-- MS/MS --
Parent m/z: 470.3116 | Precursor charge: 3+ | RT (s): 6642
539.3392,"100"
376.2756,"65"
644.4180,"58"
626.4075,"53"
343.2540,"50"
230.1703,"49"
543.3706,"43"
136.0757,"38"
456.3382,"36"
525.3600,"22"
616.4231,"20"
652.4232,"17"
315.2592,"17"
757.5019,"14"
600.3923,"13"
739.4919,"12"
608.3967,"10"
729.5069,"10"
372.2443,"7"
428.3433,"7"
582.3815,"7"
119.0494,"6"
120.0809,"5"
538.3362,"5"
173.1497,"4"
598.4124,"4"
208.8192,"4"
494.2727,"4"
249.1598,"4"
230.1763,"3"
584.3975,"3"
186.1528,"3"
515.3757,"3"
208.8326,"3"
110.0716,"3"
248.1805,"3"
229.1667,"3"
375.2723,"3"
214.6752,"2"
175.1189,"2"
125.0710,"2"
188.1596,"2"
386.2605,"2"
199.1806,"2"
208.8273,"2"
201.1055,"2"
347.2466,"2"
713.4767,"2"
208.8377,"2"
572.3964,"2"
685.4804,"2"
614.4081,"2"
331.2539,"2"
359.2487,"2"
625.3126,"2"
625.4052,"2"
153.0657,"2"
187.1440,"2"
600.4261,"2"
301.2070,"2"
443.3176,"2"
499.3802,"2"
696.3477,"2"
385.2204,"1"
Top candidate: [TMT6plex]-LISTLIYK[TMT6plex] (confident)
PTMs: a TMT 6/10/11-plex tag on the N-terminus and a TMT 6/10/11-plex tag on K8
Formula: C62[13C]8H119N11[15N]2O16
Calculated monoisotopic mass: 1407.9107 Da
Explained intensity: 81%
Backbone bonds with an ion: 7 of 7
Protein: Exportin-1 (XPO1, O14980)
Organism: Homo sapiens
Observed mass: 1407.913 Da
Annotation:
376.2756	y1
539.3392	y2
652.4232	y3
343.2540	b1
456.3382	b2
543.3706	b3
644.4180	b4
757.5019	b5
359.2487	y1-NH3
525.3600	b3-H2O
626.4075	b4-H2O
739.4919	b5-H2O
315.2592	a1
428.3433	a2
515.3757	a3
616.4231	a4
729.5069	a5
136.0757	Imm-Y
230.1703	whole tag

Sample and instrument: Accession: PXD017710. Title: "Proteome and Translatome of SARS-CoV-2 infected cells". The sample was sourced from Homo sapiens. Recorded for this sample: run type: fraction series; material: cells; fraction: 8. Digestion was done with trypsin. MS/MS on Q Exactive HF, fragmentation by HCD.